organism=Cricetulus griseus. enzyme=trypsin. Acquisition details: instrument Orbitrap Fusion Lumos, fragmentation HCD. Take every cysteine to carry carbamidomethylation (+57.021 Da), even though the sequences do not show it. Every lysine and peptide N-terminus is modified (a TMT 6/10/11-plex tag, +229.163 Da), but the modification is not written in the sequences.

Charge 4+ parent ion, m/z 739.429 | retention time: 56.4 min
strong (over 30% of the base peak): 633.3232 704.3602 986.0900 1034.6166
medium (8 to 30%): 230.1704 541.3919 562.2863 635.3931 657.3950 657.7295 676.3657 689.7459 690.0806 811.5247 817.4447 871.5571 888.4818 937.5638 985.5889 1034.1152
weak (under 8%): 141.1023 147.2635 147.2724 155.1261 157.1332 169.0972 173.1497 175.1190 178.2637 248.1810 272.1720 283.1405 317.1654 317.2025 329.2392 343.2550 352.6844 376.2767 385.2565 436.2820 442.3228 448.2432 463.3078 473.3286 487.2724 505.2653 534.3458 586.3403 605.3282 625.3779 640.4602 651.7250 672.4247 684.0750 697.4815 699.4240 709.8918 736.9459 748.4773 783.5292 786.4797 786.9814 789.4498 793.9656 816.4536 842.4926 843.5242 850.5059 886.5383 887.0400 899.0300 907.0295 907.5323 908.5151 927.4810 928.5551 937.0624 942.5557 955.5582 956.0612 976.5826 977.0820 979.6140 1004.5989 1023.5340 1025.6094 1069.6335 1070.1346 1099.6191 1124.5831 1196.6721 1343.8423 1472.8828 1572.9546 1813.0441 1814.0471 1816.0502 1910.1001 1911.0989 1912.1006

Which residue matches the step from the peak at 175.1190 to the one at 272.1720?
They sit 97.0530 apart, and that matches proline (P) (residue mass 97.0528).

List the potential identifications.
SMGGAAIAPPTSLVEKDKELPR
Confidence: near certain
Other contenders: n/a

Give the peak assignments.
141.1023 int(AP-CO)
169.0972 int(AP)
175.1190 y1
230.1704 intact tag
272.1720 y2
317.2025 b1
385.2565 y3
436.2820 y5(2+)
448.2432 b2
505.2653 b3
562.2863 b4
605.3282 a5
633.3232 b5
657.3950 y13(3+)
672.4247 y7(2+)
676.3657 a6
689.7459 y14(3+)
690.0806 y14(3+)+i
704.3602 b6
736.9459 y8(2+)
786.4797 y9(2+)
786.9814 y9(2+)+i
789.4498 a7
817.4447 b7
871.5571 y5
886.5383 y11(2+)
887.0400 y11(2+)+i
888.4818 b8
928.5551 y12-NH3(2+)
937.0624 y12(2+)
937.5638 y12(2+)+i
976.5826 y13-H2O(2+)
977.0820 y13-NH3(2+)
985.5889 y13(2+)
986.0900 y13(2+)+i
1025.6094 y14-NH3(2+)
1034.1152 y14(2+)
1069.6335 y15(2+)
1343.8423 y7
1472.8828 y8

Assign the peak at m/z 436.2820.
The peak at m/z 436.2820 is y5(2+): the last 5 residues (KELPR), charge 2+.